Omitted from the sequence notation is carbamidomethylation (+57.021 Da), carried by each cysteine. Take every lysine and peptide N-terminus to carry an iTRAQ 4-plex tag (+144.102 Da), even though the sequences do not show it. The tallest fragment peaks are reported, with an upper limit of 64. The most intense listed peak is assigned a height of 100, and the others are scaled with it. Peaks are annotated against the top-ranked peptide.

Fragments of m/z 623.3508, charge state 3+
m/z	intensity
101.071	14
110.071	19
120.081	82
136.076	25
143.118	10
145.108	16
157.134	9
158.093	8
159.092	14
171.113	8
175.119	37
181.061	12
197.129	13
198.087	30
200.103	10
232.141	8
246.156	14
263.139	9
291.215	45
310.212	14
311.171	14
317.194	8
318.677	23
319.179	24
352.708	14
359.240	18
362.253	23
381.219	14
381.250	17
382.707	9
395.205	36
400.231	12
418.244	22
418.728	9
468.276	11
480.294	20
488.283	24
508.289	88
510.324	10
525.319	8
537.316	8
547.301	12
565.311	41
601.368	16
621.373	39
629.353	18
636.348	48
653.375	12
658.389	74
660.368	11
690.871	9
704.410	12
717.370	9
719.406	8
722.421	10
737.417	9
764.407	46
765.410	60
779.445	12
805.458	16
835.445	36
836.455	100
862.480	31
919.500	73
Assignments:
175.119  y1 +R
246.156  y2 +A
359.240  y3 +L
488.283  y4 +E
601.368  y5 +L
658.389  y6 +G
805.458  y7 +F
862.480  y8 +G
919.500  y9 +G
232.141  b1 +S
395.205  b2 +Y
508.289  b3 +I
621.373  b4 +I
722.421  b5 +T
779.445  b6 +G
158.093  y1-NH3
704.410  b5-H2O
480.294  a3
143.118  int GL-CO
171.113  int GL
120.081  imm. F
136.076  imm. Y
145.108  tag ion
Call: SYIITGGLGGFGLELAR
Conf.: near certain
Modified residues: only the fixed ones | Chemical formula: C83[13C]3H138N21[15N]O24 | Calculated monoisotopic mass: 1867.0325 Da | Mass error: -1.0 ppm | Matched intensity: 45% | Cleavages seen: 15 of 16 | Protein match: Fatty acid synthase (Fasn, P19096) | Residues: 1879-1895 | Species: Mus musculus | Observed mass: 1867.031 Da | Residues whose order the peaks leave open: G7-L8

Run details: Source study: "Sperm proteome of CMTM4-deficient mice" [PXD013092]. In terms of species, the sample is from Mus musculus. The sample: material: sperm; itraq mix: Cmtm4 knockout and wild type. Proteolysis: trypsin. Acquired on Q Exactive.